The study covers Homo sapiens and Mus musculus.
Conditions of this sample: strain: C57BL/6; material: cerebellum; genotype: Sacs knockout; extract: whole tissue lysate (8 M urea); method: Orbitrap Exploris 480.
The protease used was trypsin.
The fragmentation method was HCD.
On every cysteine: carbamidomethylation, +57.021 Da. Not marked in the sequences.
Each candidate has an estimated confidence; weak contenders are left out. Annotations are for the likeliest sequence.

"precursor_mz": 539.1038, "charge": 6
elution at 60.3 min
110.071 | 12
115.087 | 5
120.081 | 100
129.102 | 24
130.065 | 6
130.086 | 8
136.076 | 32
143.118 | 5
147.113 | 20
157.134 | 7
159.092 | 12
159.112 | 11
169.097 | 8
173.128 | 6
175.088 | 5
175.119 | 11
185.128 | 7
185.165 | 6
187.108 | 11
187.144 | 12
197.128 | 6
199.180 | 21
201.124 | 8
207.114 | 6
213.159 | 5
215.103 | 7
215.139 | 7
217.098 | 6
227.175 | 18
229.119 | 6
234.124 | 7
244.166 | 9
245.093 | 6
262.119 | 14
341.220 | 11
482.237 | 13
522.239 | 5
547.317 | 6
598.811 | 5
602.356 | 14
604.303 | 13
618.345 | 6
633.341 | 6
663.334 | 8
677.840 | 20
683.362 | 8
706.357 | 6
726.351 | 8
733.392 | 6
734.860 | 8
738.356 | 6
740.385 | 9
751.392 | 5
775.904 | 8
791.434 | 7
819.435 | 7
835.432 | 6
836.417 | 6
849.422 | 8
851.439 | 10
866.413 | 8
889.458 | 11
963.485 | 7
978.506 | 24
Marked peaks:
  129.102 y1-H2O
  147.113 y1
  740.385 b14^2
  683.362 b13^2
  130.086 y1-NH3
  775.904 b15^2
  201.124 y2-NH3
  836.417 y8
Possible peptides:
1. KPRPTRAEGSDVANAVLDGADCIMLSGETAK 60%